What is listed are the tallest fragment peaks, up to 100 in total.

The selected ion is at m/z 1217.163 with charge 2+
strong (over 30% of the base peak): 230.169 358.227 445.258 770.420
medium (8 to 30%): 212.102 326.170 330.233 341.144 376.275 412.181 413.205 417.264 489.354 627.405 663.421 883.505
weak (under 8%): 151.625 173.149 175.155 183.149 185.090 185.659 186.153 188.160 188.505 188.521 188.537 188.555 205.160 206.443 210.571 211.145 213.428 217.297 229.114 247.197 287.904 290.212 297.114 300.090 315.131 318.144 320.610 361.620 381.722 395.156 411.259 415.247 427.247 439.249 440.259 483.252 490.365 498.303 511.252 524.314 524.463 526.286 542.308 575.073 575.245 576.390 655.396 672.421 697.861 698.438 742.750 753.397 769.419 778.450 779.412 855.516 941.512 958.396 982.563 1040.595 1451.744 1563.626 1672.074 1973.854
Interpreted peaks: 183.149 -> internal PI-CO, 185.090 -> internal SP, 211.145 -> internal PI, 212.102 -> internal PN, 229.114 -> internal ID, 230.169 -> intact tag, 297.114 -> internal NEA-H2O, 315.131 -> internal NEA, 326.170 -> internal PID, 330.233 -> a1, 341.144 -> internal PNE, 358.227 -> b1, 376.275 -> y1, 412.181 -> internal PNEA, 413.205 -> internal SPID, 417.264 -> a2, 427.247 -> b2-H2O, 439.249 -> internal PIDI, 440.259 -> internal PIDI 13C, 445.258 -> b2, 489.354 -> y2, 490.365 -> y2 13C, 511.252 -> internal PNEAV, 542.308 -> b3, 576.390 -> y3, 627.405 -> a4, 655.396 -> b4, 663.421 -> y4, 753.397 -> b5-NH3, 770.420 -> b5, 778.450 -> y5, 855.516 -> a6, 883.505 -> b6, 941.512 -> y6, 1451.744 -> y11
Candidate peptides:
  (tmt)-QSPIDIVPNEAVYDSSLK(tmt) 99%
Formula: C103[13C]8H179N23[15N]2O35
Calculated monoisotopic mass: 2432.3205 Da
Explained intensity: 81%
Protein's organism: Sparus aurata

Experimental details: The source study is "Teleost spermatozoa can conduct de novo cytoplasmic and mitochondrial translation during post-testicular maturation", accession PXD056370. Source organism: Sparus aurata. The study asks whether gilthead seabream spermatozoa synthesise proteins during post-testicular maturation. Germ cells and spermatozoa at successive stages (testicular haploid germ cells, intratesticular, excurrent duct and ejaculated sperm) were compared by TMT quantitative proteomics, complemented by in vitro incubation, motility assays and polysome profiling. The enzyme used for digestion was trypsin. Fragmentation method: HCD.